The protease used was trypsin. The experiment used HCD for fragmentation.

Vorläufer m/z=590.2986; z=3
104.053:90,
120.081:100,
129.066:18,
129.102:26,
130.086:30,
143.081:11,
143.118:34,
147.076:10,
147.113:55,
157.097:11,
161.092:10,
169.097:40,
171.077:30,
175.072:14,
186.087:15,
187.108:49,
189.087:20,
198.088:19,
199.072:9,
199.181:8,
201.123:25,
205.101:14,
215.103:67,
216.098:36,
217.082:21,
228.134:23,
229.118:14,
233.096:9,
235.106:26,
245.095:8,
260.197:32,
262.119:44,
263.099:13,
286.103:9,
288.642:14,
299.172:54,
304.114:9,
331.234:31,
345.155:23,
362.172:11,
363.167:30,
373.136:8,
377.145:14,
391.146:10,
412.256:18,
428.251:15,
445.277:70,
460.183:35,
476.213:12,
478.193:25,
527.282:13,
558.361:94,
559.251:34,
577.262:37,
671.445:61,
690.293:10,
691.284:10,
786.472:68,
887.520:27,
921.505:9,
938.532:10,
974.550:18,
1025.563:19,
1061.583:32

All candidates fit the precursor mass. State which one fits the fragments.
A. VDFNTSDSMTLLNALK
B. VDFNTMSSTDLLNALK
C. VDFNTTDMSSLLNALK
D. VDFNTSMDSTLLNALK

B; VDFNTMSSTDLLNALK. Matches (b and y ions) = 10 for A, 14 for B, 10 for C and 11 for D.

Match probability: 0.99
Peak identities: y1 +K 147.113 | y2 +L 260.197 | y3 +A 331.234 | y4 +N 445.277 | y5 +L 558.361 | y6 +L 671.445 | y7 +D 786.472 | y8 +T 887.520 | y9 +S 974.550 | y10 +S 1061.583 | b2 +VD 215.103 | b3 +F 362.172 | b4 +N 476.213 | b5 +T 577.262 | y1-H2O 129.102 | y1-NH3 130.086 | y4-NH3 428.251 | b5-H2O 559.251 | b6-H2O 690.293 | a2 187.108 | internal SS-CO 147.076 | internal ST-CO 161.092 | internal ST-H2O 171.077 | internal SS 175.072 | internal NA 186.087 | internal ST 189.087 | internal NT-H2O 198.088 | internal TD-H2O 199.072 | internal DL-CO 201.123 | internal TM-CO 205.101 | internal NT 216.098 | internal TD 217.082 | internal LN 228.134 | internal DL 229.118 | internal TM 233.096 | internal FN 262.119 | internal STD-H2O 286.103 | internal LNA 299.172 | internal STD 304.114 | internal FNT-H2O 345.155 | internal FNT 363.167 | internal DFN 377.145 | internal SSTD 391.146 | internal LLNA 412.256 | internal DFNT 478.193 | Imm-M 104.053 | Imm-F 120.081